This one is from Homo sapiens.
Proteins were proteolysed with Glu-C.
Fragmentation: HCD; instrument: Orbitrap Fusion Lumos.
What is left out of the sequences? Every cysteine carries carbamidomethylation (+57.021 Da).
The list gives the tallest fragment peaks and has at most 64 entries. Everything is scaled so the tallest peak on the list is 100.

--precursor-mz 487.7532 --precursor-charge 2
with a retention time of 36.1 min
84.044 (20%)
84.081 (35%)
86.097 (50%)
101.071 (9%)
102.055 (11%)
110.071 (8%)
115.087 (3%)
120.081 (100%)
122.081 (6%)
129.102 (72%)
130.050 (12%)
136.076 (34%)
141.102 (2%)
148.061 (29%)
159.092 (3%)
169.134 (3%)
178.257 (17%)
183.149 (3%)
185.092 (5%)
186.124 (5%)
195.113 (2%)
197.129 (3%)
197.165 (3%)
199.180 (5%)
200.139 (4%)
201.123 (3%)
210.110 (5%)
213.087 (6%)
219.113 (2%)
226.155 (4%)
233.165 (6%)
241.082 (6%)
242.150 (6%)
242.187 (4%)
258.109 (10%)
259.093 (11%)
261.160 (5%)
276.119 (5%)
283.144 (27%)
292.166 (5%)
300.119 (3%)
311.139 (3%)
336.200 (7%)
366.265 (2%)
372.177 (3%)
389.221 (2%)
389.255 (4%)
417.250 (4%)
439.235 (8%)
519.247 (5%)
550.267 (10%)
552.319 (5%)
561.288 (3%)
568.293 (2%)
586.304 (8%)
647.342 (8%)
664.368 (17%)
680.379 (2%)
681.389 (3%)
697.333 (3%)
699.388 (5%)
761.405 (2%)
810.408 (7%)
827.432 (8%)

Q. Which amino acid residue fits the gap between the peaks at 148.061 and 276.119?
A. gap=128.058; residue=glutamine (Q); residue mass=128.059

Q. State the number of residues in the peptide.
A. 7 residues.

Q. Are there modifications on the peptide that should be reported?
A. Nope.

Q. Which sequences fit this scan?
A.
  FYKFLQE (99%)

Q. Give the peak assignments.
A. 148.061 = y1 +E, 276.119 = y2 +Q, 664.368 = y5 +KFL, 311.139 = b2 +FY, 439.235 = b3 +K, 586.304 = b4 +F, 699.388 = b5 +L, 130.050 = y1-H2O, 258.109 = y2-H2O, 259.093 = y2-NH3, 372.177 = y3-NH3, 519.247 = y4-NH3, 647.342 = y5-NH3, 568.293 = b4-H2O, 283.144 = a2, 233.165 = int FL-CO, 242.150 = int LQ, 261.160 = int FL, 292.166 = int YK, 389.221 = int FLQ, 389.255 = int KFL, 552.319 = int YKFL, 84.044 = imm(E-H2O), 84.081 = imm(K-NH3), 86.097 = imm(L/I), 101.071 = imm(Q), 102.055 = imm(E), 120.081 = imm(F), 136.076 = imm(Y)

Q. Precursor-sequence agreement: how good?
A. Compared with the calculated m/z (487.7527), the error amounts to +1.0 ppm.

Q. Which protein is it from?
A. Nucleolar complex protein 2 homolog (NOC2L, Q9Y3T9), residues 83 to 89.